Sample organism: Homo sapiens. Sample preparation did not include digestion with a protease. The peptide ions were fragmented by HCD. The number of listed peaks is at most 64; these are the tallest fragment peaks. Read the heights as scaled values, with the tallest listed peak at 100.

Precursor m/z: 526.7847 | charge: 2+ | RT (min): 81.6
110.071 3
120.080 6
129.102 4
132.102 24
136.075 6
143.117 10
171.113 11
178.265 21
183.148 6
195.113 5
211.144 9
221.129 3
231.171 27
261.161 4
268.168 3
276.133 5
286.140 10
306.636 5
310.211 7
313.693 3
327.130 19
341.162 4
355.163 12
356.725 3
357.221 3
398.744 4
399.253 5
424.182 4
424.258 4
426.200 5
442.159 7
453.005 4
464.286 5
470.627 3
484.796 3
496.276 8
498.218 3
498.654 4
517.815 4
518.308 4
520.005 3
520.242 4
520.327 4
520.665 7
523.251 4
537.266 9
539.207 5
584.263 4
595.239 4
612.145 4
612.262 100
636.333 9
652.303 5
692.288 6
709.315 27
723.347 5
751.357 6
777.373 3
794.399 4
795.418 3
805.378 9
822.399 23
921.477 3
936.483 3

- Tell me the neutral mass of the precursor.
  1051.555 Da; that is (m/z − 1.00728) times 2.

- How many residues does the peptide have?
  Length: 10 residues.

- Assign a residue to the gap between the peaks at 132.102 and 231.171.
  Taking the difference yields 99.069, in agreement with valine (V), residue mass 99.068.

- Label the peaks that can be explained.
  y(1)+ (132.102), a(2)+ (143.117), b(2)+ (171.113), int. PL-CO (183.148), int. PL (211.144), y(2)+ (231.171), b(3)+ (286.140), int. PLV (310.211), int. PDN (327.130), int. PDNP (424.182), int. NPLV (424.258), int. DPDN (442.159), b(5)+ (498.218), int. PDNPL (537.266), a(6)+ (584.263), b(6)-NH3+ (595.239), b(6)+ (612.262), int. PDNPLV (636.333), b(7)-NH3+ (692.288), b(7)+ (709.315), a(8)+ (794.399), b(8)-NH3+ (805.378), b(8)+ (822.399)

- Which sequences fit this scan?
  VADPDNPLVL (99%)

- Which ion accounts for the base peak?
  m/z 612.262 is identified as b(6)+, representing the first 6 residues (VADPDN), charge 1+.

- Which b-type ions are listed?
  b2, b3, b5, b6, b7 and b8.